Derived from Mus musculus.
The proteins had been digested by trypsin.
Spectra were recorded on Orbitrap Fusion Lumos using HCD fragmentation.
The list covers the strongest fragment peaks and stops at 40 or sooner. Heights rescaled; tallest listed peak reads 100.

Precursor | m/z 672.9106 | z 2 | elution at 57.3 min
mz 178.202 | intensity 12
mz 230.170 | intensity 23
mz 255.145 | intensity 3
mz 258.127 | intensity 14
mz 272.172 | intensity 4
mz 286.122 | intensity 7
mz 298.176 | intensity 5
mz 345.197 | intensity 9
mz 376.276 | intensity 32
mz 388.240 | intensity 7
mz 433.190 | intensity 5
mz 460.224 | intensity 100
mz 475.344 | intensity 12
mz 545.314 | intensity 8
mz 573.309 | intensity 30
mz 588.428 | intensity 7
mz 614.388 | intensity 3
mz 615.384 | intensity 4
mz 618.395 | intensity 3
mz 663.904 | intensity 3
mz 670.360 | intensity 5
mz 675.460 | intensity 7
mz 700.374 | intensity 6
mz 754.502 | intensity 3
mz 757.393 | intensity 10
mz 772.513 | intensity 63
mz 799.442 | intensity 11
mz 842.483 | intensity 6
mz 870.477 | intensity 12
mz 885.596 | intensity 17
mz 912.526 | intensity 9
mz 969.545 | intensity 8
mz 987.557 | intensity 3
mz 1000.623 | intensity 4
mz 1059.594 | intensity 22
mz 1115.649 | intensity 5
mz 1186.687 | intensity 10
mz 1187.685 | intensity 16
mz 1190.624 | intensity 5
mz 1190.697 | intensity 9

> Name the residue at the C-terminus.
It is lysine (K).

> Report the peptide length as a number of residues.
Residue count: 8.

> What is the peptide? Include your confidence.
[TMT6plex]-DDIPSLVK[TMT6plex]
Match confidence: 99%

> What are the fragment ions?
460.224 b2 | 772.513 y5 | 376.276 y1 | 573.309 b3 | 230.170 tag ion | 885.596 y6 | 475.344 y2 | 870.477 b6 | 757.393 b5 | 345.197 b1 | 969.545 b7 | 545.314 a3 | 588.428 y3 | 675.460 y4 | 842.483 a6 | 670.360 b4 | 298.176 int. IPS | 1000.623 y7 | 663.904 p-H2O 2+ | 754.502 y5-H2O

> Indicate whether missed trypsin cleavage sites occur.
Zero.